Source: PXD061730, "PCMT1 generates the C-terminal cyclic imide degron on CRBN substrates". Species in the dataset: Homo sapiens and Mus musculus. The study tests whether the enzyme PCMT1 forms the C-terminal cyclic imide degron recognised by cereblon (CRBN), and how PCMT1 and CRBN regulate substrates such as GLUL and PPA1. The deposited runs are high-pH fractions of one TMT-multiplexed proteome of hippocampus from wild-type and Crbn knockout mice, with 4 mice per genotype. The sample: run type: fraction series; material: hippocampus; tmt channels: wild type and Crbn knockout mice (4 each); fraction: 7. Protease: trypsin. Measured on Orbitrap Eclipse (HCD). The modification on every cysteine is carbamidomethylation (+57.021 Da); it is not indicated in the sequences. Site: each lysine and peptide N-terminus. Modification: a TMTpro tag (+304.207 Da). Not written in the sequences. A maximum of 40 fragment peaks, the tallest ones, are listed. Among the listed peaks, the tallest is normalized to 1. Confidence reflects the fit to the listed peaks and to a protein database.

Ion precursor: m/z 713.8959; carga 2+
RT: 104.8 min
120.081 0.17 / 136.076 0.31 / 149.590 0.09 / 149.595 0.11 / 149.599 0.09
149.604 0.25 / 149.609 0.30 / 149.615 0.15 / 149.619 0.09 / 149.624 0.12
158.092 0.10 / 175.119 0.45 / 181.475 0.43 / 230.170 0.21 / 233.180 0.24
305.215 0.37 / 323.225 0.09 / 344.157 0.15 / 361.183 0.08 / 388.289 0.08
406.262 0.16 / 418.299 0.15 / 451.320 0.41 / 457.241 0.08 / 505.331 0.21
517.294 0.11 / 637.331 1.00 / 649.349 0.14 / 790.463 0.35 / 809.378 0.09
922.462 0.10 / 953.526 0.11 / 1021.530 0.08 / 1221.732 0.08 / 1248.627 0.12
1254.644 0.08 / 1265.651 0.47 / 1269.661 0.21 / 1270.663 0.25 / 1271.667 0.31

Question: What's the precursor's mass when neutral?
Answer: 1425.777 Da, which is the difference m/z − 1.00728 multiplied by 2.

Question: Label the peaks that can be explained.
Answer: 175.119 y1, 361.183 y3, 637.331 y5, 809.378 y7, 922.462 y8, 1021.530 y9, 406.262 b1, 505.331 b2, 790.463 b5, 953.526 b6, 158.092 y1-NH3, 344.157 y3-NH3, 457.241 y4-NH3, 136.076 imm. Y, 305.215 cleaved tag

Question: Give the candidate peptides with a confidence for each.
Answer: TVIGDYLGER
Conf.: 0.99
Alternatives: none in contention

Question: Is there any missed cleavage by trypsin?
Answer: Zero missed sites.